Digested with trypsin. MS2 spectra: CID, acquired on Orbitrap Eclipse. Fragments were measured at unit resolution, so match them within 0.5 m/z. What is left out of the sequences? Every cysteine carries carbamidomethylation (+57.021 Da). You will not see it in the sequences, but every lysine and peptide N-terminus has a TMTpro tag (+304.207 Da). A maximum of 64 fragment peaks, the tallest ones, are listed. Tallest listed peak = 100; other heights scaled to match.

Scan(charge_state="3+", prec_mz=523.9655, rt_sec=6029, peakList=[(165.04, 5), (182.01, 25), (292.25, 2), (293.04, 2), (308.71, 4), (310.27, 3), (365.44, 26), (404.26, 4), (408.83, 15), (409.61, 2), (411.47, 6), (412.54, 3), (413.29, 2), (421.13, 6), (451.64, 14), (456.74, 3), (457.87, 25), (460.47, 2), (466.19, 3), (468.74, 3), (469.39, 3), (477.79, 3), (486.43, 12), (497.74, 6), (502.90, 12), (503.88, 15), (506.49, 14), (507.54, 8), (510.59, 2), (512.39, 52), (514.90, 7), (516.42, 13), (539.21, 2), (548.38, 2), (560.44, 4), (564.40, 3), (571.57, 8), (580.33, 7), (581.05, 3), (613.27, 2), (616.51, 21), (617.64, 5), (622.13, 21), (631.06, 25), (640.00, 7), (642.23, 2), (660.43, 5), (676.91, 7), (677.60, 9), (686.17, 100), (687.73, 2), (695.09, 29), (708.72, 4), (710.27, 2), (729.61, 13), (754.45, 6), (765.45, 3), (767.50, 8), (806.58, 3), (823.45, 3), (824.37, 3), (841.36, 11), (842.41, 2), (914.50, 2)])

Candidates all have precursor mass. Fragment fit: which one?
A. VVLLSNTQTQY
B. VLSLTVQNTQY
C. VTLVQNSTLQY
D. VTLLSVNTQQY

Option: A; peptide: VVLLSNTQTQY.

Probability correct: 0.99
Fragment annotation: 182.01 (y1); 310.27 (y2); 539.21 (y4); 754.45 (y6); 841.36 (y7); 404.26 (b1); 616.51 (b3); 729.61 (b4); 365.44 (b4++); 408.83 (b5++); 516.42 (b7++); 631.06 (b9++); 695.09 (b10++); 292.25 (y2-H2O); 686.17 (b10-H2O++); 622.13 (b9-H2O++ or y5-H2O); 617.64 (b3 M+1); 842.41 (y7 M+1)